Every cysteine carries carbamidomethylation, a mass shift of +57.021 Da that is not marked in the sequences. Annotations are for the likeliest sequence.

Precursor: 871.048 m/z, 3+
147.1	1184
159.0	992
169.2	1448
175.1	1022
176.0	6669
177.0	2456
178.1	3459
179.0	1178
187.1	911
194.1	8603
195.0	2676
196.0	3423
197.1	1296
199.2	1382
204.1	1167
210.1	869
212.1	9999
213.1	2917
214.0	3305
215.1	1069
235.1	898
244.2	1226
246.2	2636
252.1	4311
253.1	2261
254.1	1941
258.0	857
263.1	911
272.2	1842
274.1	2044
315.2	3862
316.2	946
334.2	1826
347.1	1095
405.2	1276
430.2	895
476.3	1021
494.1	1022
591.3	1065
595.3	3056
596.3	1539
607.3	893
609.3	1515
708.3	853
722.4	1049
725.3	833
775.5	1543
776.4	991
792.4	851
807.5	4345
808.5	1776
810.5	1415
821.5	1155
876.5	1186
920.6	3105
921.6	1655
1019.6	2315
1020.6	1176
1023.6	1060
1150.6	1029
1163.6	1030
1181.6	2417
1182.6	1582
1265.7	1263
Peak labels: [(147.1, "y(1)"), (315.2, "y(3)"), (430.2, "y(4)"), (775.5, "y(7)"), (876.5, "y(8)"), (1023.6, "y(9)"), (1181.6, "y(11)"), (591.3, "y(11)²⁺"), (807.5, "y(15)²⁺"), (607.3, "b(5)-NH3"), (722.4, "b(6)-NH3"), (821.5, "b(7)-NH3"), (199.2, "a(2)"), (159.0, "immonium W"), (776.4, "y(7)+i"), (1182.6, "y(11)+i")]
Candidate sequences:
1. LLN(-nh3)NWDVCADM(ox)VGTFTDTEDPAK [15%]
2. LLNN(-nh3)WDVCADM(ox)VGTFTDTEDPAK [15%]
3. another sequence or form [70%]

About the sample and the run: The protease used was trypsin. Ion dissociation was performed by HCD. Expect fragment mass errors of up to 0.5 m/z.